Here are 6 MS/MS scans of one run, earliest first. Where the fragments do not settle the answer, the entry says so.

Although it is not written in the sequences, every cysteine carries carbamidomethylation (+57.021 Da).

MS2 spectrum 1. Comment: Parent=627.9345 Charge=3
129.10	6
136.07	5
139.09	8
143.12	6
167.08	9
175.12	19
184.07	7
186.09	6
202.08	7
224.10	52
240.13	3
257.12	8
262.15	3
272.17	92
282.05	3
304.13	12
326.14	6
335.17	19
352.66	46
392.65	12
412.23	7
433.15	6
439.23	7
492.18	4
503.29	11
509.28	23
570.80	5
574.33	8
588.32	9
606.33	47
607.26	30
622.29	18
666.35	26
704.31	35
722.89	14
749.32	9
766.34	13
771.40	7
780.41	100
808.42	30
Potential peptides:
1. NS(+79.97)PNNISGISNPPGT(+79.97)PR (tentative)
2. NSPNNISGIS(+79.97)NPPGT(+79.97)PR (speculative)
3. NSPNNIS(+79.97)GISNPPGT(+79.97)PR (speculative)
Organism: Homo sapiens
Assigned peaks, assuming the first:
y_2 272.17
y_6-H3PO4 606.33
y_6^2 352.66
y_6 704.31
y_5 607.26
y_5-H3PO4 509.28
y_1 175.12
b_6-H3PO4 622.29
b_8-H3PO4 766.34
y_5^2 304.13
b_2-H3PO4 184.07
y_4-H3PO4 412.23
int(SN) 202.08
int(PNNI) 439.23
int(PNN) 326.14
int(PPGT(+79.97)) 433.15
b_2 282.05

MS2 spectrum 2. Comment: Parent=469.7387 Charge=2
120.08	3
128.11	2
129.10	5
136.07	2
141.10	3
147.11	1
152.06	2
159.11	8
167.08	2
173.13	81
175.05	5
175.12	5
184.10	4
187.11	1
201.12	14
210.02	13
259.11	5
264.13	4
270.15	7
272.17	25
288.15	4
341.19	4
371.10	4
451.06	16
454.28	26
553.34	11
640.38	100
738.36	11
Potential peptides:
1. SLSVLS(+79.97)PR (firm)
Precursor error: -0.6 ppm
Organism: Homo sapiens
Assigned peaks:
y_6-H3PO4 640.38
a_2 173.13
y_4-H3PO4 454.28
y_2 272.17
b_2 201.12
y_5-H3PO4 553.34
y_6 738.36
int(SV-CO) 159.11
b_3-H2O 270.15
y_1 175.12
y_3-H3PO4 341.19
b_3 288.15
int(SV) 187.11

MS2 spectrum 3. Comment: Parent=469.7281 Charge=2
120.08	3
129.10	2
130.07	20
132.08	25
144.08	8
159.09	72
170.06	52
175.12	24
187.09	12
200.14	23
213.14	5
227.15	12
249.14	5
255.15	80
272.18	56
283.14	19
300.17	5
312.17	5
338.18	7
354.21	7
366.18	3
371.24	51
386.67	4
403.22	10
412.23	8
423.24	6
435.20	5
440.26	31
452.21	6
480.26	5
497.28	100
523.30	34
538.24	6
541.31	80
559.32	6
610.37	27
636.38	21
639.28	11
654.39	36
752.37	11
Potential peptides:
1. WLTS(+79.97)PVR (firm)
Precursor error: -0.7 ppm
Assigned peaks:
y_5-H3PO4 541.31
W immonium 159.09
a_2 272.18
y_3 371.24
y_6-H3PO4 654.39
y_4-H3PO4 440.26
y_1 175.12
y_5 639.28
y_6 752.37
y_3-NH3 354.21
y_4 538.24
b_2 300.17

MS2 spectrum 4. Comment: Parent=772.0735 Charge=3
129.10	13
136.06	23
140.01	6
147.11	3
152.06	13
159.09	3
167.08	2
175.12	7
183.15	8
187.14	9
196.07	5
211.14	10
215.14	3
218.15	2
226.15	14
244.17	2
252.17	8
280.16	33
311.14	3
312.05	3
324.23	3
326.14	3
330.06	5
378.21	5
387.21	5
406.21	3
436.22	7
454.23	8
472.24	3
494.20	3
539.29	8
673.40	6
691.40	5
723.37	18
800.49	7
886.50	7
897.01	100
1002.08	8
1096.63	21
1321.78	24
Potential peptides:
1. GSS(+79.97)PLPTATTPKPLIPTEASIR (fair)
2. GS(+79.97)SPLPTATTPKPLIPTEASIR (speculative)
Organism: Homo sapiens
Assigned peaks, assuming the first:
y_17^2 897.01
y_12 1321.78
y_10 1096.63
int(PK) 226.15
int(PL) 211.14
y_19^2 1002.08
int(PL-CO) 183.15
y_8 886.50
y_1 175.12
y_7^2 387.21
b_4-H3PO4 311.14
b_3 312.05
int(PTATT) 472.24
int(PLI) 324.23

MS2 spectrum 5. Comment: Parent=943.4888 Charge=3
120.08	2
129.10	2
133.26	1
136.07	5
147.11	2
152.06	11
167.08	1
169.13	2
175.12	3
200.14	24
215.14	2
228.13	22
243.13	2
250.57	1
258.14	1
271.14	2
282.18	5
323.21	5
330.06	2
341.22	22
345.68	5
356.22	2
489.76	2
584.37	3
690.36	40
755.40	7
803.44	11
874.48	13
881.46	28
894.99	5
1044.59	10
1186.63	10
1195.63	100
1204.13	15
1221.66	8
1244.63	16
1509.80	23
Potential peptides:
1. NLLPAYRPNLS(+79.97)PPAEAGLALPPTGYR (good)
Precursor error: +0.8 ppm
Organism: Homo sapiens
Assigned peaks:
y_23-H3PO4^2 1195.63
y_6 690.36
a_2 200.14
y_15 1509.80
b_3 341.22
b_2 228.13
y_23^2 1244.63
y_8 874.48
y_7 803.44
y_10 1044.59
b_11-H3PO4 1221.66
y_15^2 755.40
y_6^2 345.68
int(LPA) 282.18
b_3-H2O 323.21
y_1 175.12

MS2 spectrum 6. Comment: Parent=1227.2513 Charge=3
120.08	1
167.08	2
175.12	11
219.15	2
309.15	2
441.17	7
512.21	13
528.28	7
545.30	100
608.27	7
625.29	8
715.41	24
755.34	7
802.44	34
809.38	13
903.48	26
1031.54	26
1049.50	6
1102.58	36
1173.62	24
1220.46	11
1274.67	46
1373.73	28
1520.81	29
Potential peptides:
1. LGCS(+79.97)PANGNSTVPSLPDNNALFVTAAQTSGLPSSVR (tentative)
2. LGCSPANGNS(+79.97)TVPSLPDNNALFVTAAQTSGLPSSVR (speculative)
3. LGCSPANGNSTVPS(+79.97)LPDNNALFVTAAQTSGLPSSVR (speculative)
4. LGCSPANGNST(+79.97)VPSLPDNNALFVTAAQTSGLPSSVR (speculative)
Assigned peaks, assuming the first:
y_5 545.30
y_13 1274.67
y_11 1102.58
y_8 802.44
y_15 1520.81
y_14 1373.73
y_10 1031.54
y_9 903.48
y_7 715.41
y_12 1173.62
int(PDNNA) 512.21
b_12-H2O 1220.46
y_1 175.12
int(PDNNAL) 625.29
y_5-NH3 528.28
int(PDNN) 441.17
F immonium 120.08

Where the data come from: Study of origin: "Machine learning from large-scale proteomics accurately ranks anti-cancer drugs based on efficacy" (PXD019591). Sampled organism(s): Homo sapiens. Experimental condition: material: cancer cell line. Peptides were generated by digestion with trypsin. Acquisition instrument: Q Exactive Plus.